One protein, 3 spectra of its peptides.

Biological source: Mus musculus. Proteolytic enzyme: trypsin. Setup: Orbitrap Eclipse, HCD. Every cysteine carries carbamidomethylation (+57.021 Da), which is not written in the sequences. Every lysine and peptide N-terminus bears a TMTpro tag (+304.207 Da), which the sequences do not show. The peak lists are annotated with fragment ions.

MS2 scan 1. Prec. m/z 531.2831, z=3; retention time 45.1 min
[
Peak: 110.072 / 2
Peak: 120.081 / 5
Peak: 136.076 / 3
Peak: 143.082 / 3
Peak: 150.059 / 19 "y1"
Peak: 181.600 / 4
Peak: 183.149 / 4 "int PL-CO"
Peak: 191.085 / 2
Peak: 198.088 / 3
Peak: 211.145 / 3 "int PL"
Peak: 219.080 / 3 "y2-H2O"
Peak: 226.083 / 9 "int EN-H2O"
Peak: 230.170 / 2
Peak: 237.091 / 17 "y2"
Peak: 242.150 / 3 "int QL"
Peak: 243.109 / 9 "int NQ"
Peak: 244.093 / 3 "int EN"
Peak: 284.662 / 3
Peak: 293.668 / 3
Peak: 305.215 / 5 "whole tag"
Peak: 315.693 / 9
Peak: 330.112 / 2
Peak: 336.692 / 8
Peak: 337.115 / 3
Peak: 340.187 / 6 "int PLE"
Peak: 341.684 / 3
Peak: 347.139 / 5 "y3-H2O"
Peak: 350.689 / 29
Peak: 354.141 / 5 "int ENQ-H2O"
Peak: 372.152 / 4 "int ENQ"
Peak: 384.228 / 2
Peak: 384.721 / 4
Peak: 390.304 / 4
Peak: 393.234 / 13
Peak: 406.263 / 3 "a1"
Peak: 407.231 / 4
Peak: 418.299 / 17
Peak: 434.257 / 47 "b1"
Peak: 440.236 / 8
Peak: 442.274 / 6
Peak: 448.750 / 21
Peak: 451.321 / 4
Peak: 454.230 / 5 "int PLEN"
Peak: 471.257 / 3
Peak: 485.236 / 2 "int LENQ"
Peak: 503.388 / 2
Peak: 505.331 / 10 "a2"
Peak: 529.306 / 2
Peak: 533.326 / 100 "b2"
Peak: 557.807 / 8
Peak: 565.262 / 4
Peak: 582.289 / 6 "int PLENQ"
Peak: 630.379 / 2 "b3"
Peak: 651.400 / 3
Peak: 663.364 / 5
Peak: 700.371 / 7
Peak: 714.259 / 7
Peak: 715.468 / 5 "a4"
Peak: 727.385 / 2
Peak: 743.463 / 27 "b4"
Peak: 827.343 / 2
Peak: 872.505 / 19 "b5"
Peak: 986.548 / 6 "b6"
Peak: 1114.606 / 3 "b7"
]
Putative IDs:
1) EVPLENQLQSM | 99%

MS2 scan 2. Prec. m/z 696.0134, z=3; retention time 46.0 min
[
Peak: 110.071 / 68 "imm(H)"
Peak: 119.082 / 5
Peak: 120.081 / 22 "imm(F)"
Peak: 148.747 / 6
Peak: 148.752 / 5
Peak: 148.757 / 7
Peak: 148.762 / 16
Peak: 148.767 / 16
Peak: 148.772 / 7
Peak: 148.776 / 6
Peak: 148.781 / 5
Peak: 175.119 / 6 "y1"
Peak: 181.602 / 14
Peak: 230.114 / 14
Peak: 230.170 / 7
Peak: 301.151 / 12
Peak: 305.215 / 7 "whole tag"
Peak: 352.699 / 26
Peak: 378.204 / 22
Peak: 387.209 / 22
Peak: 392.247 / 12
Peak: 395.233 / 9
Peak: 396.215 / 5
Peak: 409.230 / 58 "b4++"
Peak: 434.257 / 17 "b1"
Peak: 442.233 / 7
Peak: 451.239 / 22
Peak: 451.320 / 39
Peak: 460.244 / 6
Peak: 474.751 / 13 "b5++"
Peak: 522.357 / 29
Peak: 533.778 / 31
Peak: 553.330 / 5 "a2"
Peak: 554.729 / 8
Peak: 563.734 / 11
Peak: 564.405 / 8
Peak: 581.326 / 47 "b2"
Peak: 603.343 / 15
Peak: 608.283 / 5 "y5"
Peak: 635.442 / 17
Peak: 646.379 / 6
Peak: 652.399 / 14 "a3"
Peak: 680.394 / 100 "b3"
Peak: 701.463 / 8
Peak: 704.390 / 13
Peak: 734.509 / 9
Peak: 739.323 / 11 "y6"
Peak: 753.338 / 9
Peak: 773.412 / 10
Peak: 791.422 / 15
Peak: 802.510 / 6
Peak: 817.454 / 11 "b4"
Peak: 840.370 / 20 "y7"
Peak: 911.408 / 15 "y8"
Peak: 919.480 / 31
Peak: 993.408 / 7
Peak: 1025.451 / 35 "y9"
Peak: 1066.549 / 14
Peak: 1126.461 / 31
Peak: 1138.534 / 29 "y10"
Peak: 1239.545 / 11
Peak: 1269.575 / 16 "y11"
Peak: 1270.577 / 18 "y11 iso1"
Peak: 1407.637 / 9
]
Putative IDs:
1) EFVHMLNATMCATTR | 99%

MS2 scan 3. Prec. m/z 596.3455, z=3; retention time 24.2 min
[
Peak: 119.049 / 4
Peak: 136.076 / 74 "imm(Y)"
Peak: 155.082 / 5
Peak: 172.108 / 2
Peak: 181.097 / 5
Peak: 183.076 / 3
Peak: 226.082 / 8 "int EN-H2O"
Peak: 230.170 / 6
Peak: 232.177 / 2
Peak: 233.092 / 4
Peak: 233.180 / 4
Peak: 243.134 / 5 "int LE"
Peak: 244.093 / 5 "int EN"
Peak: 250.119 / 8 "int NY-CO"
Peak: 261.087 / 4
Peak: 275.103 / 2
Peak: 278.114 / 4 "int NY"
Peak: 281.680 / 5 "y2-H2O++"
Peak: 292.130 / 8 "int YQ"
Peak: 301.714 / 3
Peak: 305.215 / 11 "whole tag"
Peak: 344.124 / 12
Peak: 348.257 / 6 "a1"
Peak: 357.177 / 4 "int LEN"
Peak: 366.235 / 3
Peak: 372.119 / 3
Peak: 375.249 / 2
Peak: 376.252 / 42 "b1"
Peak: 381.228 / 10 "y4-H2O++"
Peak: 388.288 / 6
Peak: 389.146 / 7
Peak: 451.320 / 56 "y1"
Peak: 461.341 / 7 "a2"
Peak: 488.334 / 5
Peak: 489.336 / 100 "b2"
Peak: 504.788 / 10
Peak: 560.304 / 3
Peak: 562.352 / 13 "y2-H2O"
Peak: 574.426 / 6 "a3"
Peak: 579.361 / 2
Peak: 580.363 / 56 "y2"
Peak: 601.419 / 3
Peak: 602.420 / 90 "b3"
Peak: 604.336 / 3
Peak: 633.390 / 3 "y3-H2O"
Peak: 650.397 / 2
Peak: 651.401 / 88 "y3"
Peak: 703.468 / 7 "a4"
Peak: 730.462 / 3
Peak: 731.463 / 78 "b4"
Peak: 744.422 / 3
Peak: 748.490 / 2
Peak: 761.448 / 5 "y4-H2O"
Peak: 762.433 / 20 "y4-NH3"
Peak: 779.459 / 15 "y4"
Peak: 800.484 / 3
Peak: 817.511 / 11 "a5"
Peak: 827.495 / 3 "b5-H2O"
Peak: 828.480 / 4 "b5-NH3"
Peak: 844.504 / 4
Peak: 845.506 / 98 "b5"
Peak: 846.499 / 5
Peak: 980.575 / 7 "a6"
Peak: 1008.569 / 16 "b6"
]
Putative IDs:
1) AILENYQAEK | 99%

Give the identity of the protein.
Serine--tRNA ligase, cytoplasmic (Sars1, P26638).

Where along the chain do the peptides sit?
EFVHMLNATMCATTR (421-435), AILENYQAEK (439-448), EVPLENQLQSM (497-507).

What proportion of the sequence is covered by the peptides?
The peptides cover 36 of the 512 residues, i.e. 7%.